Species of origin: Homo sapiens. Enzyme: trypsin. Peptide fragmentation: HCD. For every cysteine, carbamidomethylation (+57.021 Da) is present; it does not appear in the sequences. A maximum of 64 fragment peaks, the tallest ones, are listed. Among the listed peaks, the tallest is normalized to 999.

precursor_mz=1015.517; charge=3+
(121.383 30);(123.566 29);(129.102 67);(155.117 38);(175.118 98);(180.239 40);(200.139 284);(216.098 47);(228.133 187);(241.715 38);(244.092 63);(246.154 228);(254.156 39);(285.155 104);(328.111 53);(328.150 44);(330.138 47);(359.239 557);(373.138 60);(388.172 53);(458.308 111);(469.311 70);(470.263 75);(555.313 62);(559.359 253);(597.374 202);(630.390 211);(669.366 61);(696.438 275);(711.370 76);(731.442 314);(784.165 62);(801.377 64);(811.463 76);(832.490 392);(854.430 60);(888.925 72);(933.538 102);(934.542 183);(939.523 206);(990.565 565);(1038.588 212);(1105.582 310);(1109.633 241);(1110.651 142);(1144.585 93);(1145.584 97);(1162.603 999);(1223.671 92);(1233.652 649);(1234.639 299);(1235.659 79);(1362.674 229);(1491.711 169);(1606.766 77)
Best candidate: NIGAKLVQDVANNTNEEAGDGTTTATVLAR at M+1 (prob. 85%)
Molecular formula: C125H211N39O49 | Explained intensity: 85% | Bond coverage: 24 of 29 | Taxon: Homo sapiens
Annotated peaks: 1162.603 (y(12)+); 1233.652 (y(13)+); 990.565 (y(10)+); 359.239 (y(3)+); 832.490 (y(8)+); 731.442 (y(7)+); 1105.582 (y(11)+); 200.139 (a(2)+); 696.438 (b(7)+); 559.359 (y(5)+); 1109.633 (b(11)+); 1362.674 (y(14)+); 246.154 (y(2)+); 1038.588 (b(10)+); 630.390 (y(6)+); 939.523 (b(9)+); 597.374 (b(6)+); 228.133 (b(2)+); 934.542 (y(9)+ iso1); 1491.711 (y(15)+); 458.308 (y(4)+); 285.155 (b(3)+); 933.538 (y(9)+); 175.118 (y(1)+); 1145.584 (y(12)-NH3+); 1144.585 (y(12)-H2O+); 1223.671 (b(12)+); 711.370 (b(14)-NH3++); 470.263 (b(9)++); 469.311 (KLVQ internal); 244.092 (QD internal); 555.313 (b(11)++); 669.366 (b(13)++); 330.138 (NNT internal); 216.098 (NT internal)